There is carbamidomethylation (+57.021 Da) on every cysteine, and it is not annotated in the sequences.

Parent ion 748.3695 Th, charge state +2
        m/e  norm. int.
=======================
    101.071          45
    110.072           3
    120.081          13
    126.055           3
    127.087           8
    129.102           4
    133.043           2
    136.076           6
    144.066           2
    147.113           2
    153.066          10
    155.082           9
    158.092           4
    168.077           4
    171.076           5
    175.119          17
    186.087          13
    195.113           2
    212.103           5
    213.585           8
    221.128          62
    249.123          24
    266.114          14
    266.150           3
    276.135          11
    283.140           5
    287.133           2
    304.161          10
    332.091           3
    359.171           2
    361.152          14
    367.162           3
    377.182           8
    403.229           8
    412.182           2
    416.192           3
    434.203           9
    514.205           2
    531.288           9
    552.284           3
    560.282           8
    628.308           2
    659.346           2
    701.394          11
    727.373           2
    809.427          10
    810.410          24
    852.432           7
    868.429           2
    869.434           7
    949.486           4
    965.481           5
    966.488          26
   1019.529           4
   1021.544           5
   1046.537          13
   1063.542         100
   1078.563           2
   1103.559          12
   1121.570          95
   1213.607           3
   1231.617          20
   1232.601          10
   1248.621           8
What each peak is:
175.119 → y1 +R
304.161 → y2 +E
868.429 → y7
965.481 → y8 +P
560.282 → y10(2+) +GP
249.123 → b2 +TF
377.182 → b3 +Q
434.203 → b4 +G
628.308 → b6 +PP
158.092 → y1-NH3
287.133 → y2-NH3
359.171 → b3-H2O
416.192 → b4-H2O
221.128 → a2
283.140 → int. QGP
101.071 → imm(Q)
110.072 → imm(H)
120.081 → imm(F)
Suggested sequence: TFQGPPHGIQEER
Estimated probability: 0.75
Neutral mass: 1494.724 Da

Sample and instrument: Taxon: Nicotiana benthamiana. Sample conditions: material: leaf; extract: streptavidin-enriched biotinylated proteins; treatment: biotin labelling; method: Q Exactive HF, top7; pooled peak list. enzyme=trypsin. Peaks come from MaxQuant's processed lists, in which most multiply charged fragments are given as 1+.